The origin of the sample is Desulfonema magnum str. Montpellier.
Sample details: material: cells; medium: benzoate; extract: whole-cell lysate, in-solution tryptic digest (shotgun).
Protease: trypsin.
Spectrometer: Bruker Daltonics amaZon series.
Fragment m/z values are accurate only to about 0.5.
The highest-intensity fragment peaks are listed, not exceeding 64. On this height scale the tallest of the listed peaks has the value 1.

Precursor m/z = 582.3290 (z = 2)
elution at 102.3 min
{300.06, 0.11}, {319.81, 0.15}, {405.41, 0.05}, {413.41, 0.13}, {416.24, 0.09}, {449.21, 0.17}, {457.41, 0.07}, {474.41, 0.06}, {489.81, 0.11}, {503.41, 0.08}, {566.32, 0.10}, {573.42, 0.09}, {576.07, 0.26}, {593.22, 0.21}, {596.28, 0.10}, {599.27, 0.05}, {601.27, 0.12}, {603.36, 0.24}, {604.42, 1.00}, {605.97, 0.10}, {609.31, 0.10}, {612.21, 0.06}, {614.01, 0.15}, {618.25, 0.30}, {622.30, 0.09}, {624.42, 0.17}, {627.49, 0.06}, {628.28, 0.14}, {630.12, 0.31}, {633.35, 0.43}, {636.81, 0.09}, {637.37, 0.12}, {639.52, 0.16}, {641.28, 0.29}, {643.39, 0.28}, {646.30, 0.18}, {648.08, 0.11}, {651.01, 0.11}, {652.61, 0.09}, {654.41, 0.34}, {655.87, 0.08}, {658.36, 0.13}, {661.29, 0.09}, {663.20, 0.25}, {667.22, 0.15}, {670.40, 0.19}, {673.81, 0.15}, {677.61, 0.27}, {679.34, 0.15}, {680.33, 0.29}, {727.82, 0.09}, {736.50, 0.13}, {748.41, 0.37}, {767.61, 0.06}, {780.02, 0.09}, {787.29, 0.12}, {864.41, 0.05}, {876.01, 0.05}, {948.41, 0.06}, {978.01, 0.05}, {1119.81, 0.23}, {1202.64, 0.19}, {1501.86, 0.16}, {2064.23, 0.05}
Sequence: GELIFTSLQR, 99%
Theoretical neutral mass: 1162.6346 Da
Protein's organism: Desulfonema magnum
Measured neutral mass: 1162.643 Da
Order taken from the database: G1-L3, L8-R10
Annotation: b3 at 300.06, b4 at 413.41, y3 at 416.24, y4 at 503.41, p-H2O++ at 573.42, y5 at 604.42, a6 at 633.35, b6-H2O at 643.39, b6 at 661.29, b7 at 748.41, y7 at 864.41